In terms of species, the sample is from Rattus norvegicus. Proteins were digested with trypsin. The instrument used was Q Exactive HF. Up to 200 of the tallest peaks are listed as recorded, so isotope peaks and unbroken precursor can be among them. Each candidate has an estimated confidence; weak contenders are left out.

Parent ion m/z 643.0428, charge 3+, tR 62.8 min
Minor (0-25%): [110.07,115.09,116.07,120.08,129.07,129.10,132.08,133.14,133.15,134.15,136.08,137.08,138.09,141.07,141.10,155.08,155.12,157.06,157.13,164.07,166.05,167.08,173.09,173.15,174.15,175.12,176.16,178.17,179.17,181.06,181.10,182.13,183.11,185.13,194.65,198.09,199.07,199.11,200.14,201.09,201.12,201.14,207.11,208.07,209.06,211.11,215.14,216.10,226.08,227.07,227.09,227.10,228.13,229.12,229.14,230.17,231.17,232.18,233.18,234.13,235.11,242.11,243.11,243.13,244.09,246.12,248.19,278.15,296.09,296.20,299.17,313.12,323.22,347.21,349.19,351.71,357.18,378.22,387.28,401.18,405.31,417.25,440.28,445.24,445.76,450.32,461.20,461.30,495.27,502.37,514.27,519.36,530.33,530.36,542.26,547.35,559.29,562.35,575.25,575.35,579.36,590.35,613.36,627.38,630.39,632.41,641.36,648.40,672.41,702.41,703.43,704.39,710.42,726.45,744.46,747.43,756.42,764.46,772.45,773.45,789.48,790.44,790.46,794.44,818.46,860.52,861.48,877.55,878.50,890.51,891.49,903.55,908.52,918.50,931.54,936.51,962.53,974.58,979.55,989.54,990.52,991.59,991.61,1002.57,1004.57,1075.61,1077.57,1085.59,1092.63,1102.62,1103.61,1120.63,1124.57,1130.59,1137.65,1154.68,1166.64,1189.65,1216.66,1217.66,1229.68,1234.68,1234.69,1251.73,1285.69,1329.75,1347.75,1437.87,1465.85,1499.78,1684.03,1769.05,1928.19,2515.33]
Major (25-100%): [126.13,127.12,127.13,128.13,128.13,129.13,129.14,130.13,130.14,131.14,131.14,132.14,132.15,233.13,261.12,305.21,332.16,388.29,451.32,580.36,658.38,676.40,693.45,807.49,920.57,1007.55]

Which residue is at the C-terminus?
It is lysine (K).

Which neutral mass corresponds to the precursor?
Mass (neutral) 1926.107 Da, computed as (m/z − 1.00728) × 3.

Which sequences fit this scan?
1. ENK(tmtpro)PYALNLEK(tmtpro), probability 0.99

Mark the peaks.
[(126.13, "reporter"), (127.12, "reporter"), (127.13, "reporter"), (128.13, "reporter"), (128.13, "reporter"), (129.13, "reporter"), (129.14, "reporter"), (130.13, "reporter"), (130.14, "reporter"), (131.14, "reporter"), (131.14, "reporter"), (132.14, "reporter"), (132.15, "reporter"), (133.14, "reporter"), (133.15, "reporter"), (134.15, "reporter"), (136.08, "imm Y"), (137.08, "imm Y 13C"), (157.13, "AL-CO internal"), (185.13, "AL internal"), (200.14, "LN-CO internal"), (201.14, "LN-CO internal 13C"), (207.11, "YA-CO internal"), (215.14, "LE-CO internal"), (216.10, "a2"), (226.08, "b2-H2O"), (227.07, "b2-NH3"), (227.09, "b2-H2O 13C"), (228.13, "LN internal"), (229.14, "LN internal 13C"), (233.13, "PY-CO internal"), (234.13, "PY-CO internal 13C"), (235.11, "YA internal"), (243.13, "LE internal"), (244.09, "b2"), (261.12, "PY internal"), (299.17, "ALN internal"), (305.21, "cleaved tag"), (332.16, "PYA internal"), (357.18, "NLE internal"), (378.22, "b4-H2O^2"), (445.24, "PYAL internal"), (451.32, "y1"), (495.27, "b6-H2O^2"), (502.37, "K(tmtpro)P-CO internal"), (519.36, "NK(tmtpro)-CO internal"), (530.36, "K(tmtpro)P internal"), (547.35, "NK(tmtpro) internal"), (559.29, "PYALN internal"), (562.35, "y2-H2O"), (580.36, "y2"), (648.40, "a3"), (658.38, "b3-H2O"), (676.40, "b3"), (693.45, "y3"), (756.42, "b4-NH3"), (764.46, "K(tmtpro)PYA internal"), (773.45, "b4"), (789.48, "y4-H2O"), (790.46, "y4-NH3"), (807.49, "y4"), (903.55, "y5-NH3"), (908.52, "a5"), (918.50, "b5-H2O"), (920.57, "y5"), (936.51, "b5"), (974.58, "y6-NH3"), (979.55, "a6"), (989.54, "b6-H2O"), (990.52, "b6-NH3"), (991.61, "y6"), (1007.55, "b6"), (1092.63, "a7"), (1102.62, "b7-H2O"), (1103.61, "b7-NH3"), (1120.63, "b7"), (1137.65, "y7-NH3"), (1154.68, "y7"), (1216.66, "b8-H2O"), (1234.68, "b8"), (1234.69, "y8-NH3"), (1251.73, "y8"), (1329.75, "b9-H2O"), (1347.75, "b9"), (1684.03, "y9")]

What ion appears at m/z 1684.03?
That peak, m/z 1684.03, is y9: the last 9 residues (KPYALNLEK), charge 1+.

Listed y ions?
y1, y2, y3, y4, y5, y6, y7, y8 and y9.

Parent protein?
Secretogranin-2 (Scg2, P10362), residues 133 to 143 (not unique: other genes encoding it, 1).